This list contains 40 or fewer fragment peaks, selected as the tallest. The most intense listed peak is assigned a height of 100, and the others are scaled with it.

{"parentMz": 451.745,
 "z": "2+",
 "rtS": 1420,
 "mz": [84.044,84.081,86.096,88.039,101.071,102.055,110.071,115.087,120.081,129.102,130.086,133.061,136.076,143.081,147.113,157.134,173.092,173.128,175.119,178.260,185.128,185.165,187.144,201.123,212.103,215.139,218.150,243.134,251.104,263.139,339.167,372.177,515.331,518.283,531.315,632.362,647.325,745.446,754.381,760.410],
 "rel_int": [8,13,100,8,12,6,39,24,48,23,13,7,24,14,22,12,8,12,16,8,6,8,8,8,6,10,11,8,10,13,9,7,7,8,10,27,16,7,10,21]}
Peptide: AALEELEK, probability 0.98
Formula: C39H67N9O15 | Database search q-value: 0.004 | Source protein: U3 small nucleolar RNA-associated protein 14 homolog A (UTP14A, Q9BVJ6) | Species: Homo sapiens | Precursor neutral mass: 901.475 Da | Order not fixed by the main ion series: E5-E7
What each peak is: y1 = 147.11, y4 = 518.28, y5 = 647.33, y6 = 760.41, b2 = 143.08, y1-H2O = 129.10, y1-NH3 = 130.09, a2 = 115.09, internal-LEE = 372.18, Imm-E-H2O = 84.04, Imm-K-NH3 = 84.08, Imm-L/I = 86.10, Imm-E = 102.06

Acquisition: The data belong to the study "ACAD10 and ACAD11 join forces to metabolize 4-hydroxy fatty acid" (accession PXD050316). The sample is from Homo sapiens. Experimental condition: material: cell lysate affinity pull-down; extract: anti-HA pull-down. The sample was digested using trypsin. Mass spectrometer: Orbitrap Fusion Lumos. Fragmentation method: HCD.